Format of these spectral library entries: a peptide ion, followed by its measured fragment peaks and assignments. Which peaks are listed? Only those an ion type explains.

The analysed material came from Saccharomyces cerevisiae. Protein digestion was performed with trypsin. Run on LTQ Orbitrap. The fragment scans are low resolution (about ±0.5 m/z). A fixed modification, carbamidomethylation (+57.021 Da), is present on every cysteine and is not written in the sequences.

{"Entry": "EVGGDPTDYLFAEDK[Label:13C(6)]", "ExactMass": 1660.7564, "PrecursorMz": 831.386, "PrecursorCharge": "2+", "msms": [[440.2, 16, "b5-18"], [458.3, 5, "b5"], [602.8, 28, "y10^2+"], [638.3, 6, "b7-18"], [660.4, 6, "y11^2+"], [717.5, 31, "y13^2+"], [728.5, 17, "y6"], [729.5, 4, "y6 isotope"], [891.6, 22, "y7"], [892.6, 4, "y7 isotope"], [1006.6, 15, "y8"], [1007.6, 4, "y8 isotope"], [1107.5, 5, "y9"], [1186.6, 7, "y10-18"], [1204.6, 100, "y10"], [1205.7, 37, "y10 isotope"], [1319.8, 8, "y11"], [1433.7, 14, "y13"], [1434.7, 10, "y13 isotope"]]}
How sure: confident

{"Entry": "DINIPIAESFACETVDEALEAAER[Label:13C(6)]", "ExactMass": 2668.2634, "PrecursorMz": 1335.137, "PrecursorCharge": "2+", "msms": [[694.5, 10, "y6"], [765.6, 11, "y7"], [866.6, 6, "b8"], [894.7, 11, "y8"], [953.5, 4, "b9"], [1002.6, 3, "y18^2+"], [1009.7, 35, "y9"], [1082.6, 4, "b10-18"], [1100.7, 5, "b10"], [1107.5, 100, "y20^2+"], [1153.8, 5, "b11-18"], [1164.2, 10, "y21^2+"], [1171.7, 7, "b11"], [1209.9, 14, "y11"], [1313.7, 3, "b12-18"], [1443.6, 4, "b13-17"], [1460.7, 8, "b13"], [1481.7, 6, "y13-17"], [1498.8, 21, "y13"], [1543.7, 5, "b14-18"], [1561.8, 7, "b14"], [1569.8, 21, "y14"], [1660.7, 17, "b15"], [1716.9, 13, "y15"], [1776.0, 3, "b16"], [1804.1, 25, "y16"], [1932.8, 14, "y17"], [1975.9, 11, "b18"], [1985.9, 3, "y18-18"]]}
How sure: confident